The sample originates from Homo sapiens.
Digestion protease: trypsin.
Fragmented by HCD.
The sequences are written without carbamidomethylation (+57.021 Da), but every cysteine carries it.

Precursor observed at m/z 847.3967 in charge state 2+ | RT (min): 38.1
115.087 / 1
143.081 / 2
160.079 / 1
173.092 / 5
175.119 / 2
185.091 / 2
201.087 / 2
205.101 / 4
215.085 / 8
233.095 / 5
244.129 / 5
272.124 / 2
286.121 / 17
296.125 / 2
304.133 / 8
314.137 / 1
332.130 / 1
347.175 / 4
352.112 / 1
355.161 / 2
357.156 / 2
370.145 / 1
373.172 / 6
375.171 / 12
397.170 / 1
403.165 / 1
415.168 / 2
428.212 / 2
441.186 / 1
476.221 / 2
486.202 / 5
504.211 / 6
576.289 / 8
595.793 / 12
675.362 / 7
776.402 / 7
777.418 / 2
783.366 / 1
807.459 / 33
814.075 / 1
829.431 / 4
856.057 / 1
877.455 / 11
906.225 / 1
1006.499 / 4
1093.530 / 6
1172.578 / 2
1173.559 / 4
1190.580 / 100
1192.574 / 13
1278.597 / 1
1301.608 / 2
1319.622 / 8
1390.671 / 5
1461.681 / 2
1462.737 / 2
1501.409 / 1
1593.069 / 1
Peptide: MTAAQ[Deamidated]PSETTVGNMVR (very high)
Modified residues: deamidation on Q5; Theoretical neutral mass: 1692.7811 Da; Mass error: -1.3 ppm; Intensity explained: 77%; Protein match: Translation initiation factor eIF2B subunit beta (EIF2B2, P49770); Location: 68-83; Taxon: Homo sapiens; Order taken from the database: M1-T2, G12-V15
Peaks accounted for:
115.087 / 1 = int(AA-28)
143.081 / 2 = int(AA)
160.079 / 1 = n/a
173.092 / 5 = int(TA)
175.119 / 2 = y1
185.091 / 2 = int(PS)
201.087 / 2 = int(AQ[Deamidated])
205.101 / 4 = a2
215.085 / 8 = b2-18
233.095 / 5 = b2
244.129 / 5 = int(TAA)
272.124 / 2 = int(AAQ[Deamidated])
286.121 / 17 = b3-18
296.125 / 2 = int(Q[Deamidated]PS-18)
304.133 / 8 = b3
314.137 / 1 = int(Q[Deamidated]PS)
332.130 / 1 = n/a
347.175 / 4 = a4
352.112 / 1 = n/a
355.161 / 2 = n/a
357.156 / 2 = b4-18
370.145 / 1 = n/a
373.172 / 6 = int(TAAQ[Deamidated])
375.171 / 12 = b4
397.170 / 1 = n/a
403.165 / 1 = n/a
415.168 / 2 = n/a
428.212 / 2 = n/a
441.186 / 1 = n/a
476.221 / 2 = n/a
486.202 / 5 = b5-18
504.211 / 6 = b5
576.289 / 8 = y5
595.793 / 12 = y11(2+)
675.362 / 7 = y6
776.402 / 7 = y7
777.418 / 2 = n/a
783.366 / 1 = n/a
807.459 / 33 = n/a
814.075 / 1 = n/a
829.431 / 4 = n/a
856.057 / 1 = n/a
877.455 / 11 = y8
906.225 / 1 = n/a
1006.499 / 4 = y9
1093.530 / 6 = y10
1172.578 / 2 = y11-18
1173.559 / 4 = y11-17
1190.580 / 100 = y11
1192.574 / 13 = n/a
1278.597 / 1 = n/a
1301.608 / 2 = y12-18
1319.622 / 8 = y12
1390.671 / 5 = y13
1461.681 / 2 = n/a
1462.737 / 2 = n/a
1501.409 / 1 = n/a
1593.069 / 1 = n/a